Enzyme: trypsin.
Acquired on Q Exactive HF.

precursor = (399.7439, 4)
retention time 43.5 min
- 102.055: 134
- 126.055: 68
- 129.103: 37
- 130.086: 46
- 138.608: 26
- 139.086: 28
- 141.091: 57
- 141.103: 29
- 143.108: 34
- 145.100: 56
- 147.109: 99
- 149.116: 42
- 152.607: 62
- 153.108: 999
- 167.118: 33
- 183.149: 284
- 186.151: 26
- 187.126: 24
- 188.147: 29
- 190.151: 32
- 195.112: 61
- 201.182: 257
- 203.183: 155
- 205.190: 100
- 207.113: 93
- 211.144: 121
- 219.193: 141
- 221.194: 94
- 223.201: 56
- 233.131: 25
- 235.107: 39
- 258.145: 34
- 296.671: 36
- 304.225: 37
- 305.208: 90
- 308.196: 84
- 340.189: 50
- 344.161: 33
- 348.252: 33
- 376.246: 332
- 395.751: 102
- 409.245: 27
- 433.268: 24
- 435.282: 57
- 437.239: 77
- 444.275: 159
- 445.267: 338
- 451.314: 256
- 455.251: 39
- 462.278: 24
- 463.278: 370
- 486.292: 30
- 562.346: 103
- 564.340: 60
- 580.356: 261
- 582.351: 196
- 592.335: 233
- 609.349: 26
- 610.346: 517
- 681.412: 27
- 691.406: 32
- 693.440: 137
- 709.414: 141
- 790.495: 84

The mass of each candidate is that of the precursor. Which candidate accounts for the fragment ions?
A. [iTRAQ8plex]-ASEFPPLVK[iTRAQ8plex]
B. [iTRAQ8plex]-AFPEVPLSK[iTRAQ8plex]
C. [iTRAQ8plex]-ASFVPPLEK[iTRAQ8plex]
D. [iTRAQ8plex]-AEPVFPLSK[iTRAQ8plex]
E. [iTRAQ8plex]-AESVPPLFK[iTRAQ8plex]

C fits best. Matched fragment ions of the b and y series: 4 for A, 2 for B, 10 for C, 2 for D and 4 for E.

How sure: 0.99
Fragment annotation: 102.055 imm. E | 167.118 PP-CO internal | 183.149 PL-CO internal | 195.112 PP internal | 207.113 SF-CO internal | 211.144 PL internal | 235.107 SF internal | 305.208 tag ion | 308.196 PPL internal | 348.252 a1 | 376.246 b1 | 395.751 y4++ | 435.282 a2 | 437.239 PPLE internal | 444.275 y5++ | 445.267 b2-H2O | 451.314 y1 | 463.278 b2 | 562.346 y2-H2O | 580.356 y2 | 582.351 a3 | 592.335 b3-H2O | 610.346 b3 | 691.406 b4-H2O | 693.440 y3 | 709.414 b4 | 790.495 y4